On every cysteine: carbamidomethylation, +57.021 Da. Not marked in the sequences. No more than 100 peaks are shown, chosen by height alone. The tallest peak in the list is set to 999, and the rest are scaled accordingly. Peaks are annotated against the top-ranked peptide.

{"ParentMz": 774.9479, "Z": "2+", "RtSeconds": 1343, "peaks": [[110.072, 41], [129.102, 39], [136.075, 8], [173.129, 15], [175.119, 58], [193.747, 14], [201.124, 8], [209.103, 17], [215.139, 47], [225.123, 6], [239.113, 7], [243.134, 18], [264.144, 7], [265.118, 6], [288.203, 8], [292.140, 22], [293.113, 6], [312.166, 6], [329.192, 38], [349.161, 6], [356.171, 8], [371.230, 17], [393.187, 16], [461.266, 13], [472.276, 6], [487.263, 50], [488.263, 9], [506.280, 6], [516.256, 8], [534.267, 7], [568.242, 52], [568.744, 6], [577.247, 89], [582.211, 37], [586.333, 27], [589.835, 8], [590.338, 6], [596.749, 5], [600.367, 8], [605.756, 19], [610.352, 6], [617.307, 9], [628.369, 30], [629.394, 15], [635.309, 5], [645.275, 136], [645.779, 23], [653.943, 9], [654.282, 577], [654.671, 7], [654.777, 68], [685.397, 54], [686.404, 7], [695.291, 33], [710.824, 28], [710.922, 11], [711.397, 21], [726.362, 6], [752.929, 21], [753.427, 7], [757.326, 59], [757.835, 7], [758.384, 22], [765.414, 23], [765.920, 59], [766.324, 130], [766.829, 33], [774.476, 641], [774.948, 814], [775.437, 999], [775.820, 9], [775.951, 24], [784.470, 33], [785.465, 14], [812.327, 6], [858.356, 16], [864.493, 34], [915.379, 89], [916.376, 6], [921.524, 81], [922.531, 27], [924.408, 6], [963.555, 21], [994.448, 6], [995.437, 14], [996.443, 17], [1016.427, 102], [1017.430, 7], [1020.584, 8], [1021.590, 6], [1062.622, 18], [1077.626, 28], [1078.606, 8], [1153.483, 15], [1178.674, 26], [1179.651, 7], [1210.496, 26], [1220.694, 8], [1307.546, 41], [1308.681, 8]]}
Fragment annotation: {"175.119": "y(1)", "329.192": "y(3)", "487.263": "y(5)", "586.333": "y(6)", "685.397": "y(7)", "784.470": "y(8)", "921.524": "y(9)", "461.266": "y(9)(2+)", "1020.584": "y(10)", "1077.626": "y(11)", "1178.674": "y(12)", "589.835": "y(12)(2+)", "371.230": "b(3)", "472.276": "b(4)", "628.369": "b(6)", "765.414": "b(7)", "864.493": "b(8)", "963.555": "b(9)", "1062.622": "b(10)", "1220.694": "b(12)", "312.166": "y(3)-NH3", "610.352": "b(6)-H2O", "600.367": "a(6)", "774.948": "p(2+)", "110.072": "imm. H", "488.263": "y(5)+i", "590.338": "y(12)(2+)+i", "686.404": "y(7)+i", "922.531": "y(9)+i", "1021.590": "y(10)+i"}
Putative IDs:
#1 KLETGVHVVVGTPGR (prob. 0.99)
Mods: none | Chemical formula: C68H117N21O20 | Mass error: +1.9 ppm | Backbone bonds with an ion: 10 of 14 | Species: Psylliodes chrysocephalus | Observed mass: 1547.881 Da

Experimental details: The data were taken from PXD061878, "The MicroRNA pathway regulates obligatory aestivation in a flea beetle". The sample is from Psylliodes chrysocephalus. Sample details: material: whole body, adult females (pool of 4). The digestion used trypsin. The fragmentation method was HCD, and the measurements were made on Q Exactive.